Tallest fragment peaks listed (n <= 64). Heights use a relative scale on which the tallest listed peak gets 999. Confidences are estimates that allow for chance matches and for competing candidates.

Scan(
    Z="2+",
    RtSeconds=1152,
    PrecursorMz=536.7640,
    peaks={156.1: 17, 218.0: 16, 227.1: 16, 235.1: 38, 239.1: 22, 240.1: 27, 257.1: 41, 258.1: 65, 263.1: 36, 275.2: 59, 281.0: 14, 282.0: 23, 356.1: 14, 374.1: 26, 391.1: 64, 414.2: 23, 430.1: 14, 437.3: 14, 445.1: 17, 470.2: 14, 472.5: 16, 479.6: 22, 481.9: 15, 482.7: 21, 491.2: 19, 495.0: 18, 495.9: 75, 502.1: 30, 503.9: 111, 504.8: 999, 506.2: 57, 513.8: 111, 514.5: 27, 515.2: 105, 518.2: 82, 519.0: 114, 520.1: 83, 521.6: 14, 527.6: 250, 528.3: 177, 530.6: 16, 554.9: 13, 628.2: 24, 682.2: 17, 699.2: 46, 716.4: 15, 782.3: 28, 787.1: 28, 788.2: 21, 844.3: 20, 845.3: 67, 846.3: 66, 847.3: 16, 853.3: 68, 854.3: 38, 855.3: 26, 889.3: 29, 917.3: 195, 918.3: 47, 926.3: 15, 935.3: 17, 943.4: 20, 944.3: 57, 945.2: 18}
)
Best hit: RAGEITAM[Oxidation]AH (99%)
Mods: oxidation on M8
Formula: C43H73N15O15S
Calculated monoisotopic mass: 1071.5131 Da
Mass error: +0.3 ppm
Matched intensity: 19%
Cleavages seen: 4 of 9
Organism: Escherichia coli
Peak identities: 527.6 -> p-H2O++, 917.3 -> b(9), 845.3 -> y(8), 918.3 -> b(9) M+1, 699.2 -> b(7), 257.1 -> a(3), 889.3 -> a(9), 374.1 -> y(3), 628.2 -> b(6)

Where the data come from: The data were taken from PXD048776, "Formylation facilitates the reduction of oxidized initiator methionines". Sample origin: Escherichia coli. Conditions of this sample: method: C18 nanoLC, Orbitrap Fusion Lumos, positive mode, DDA CID. Digestion protease: trypsin. Acquired with CID fragmentation. Fragment tolerance: 0.5 m/z.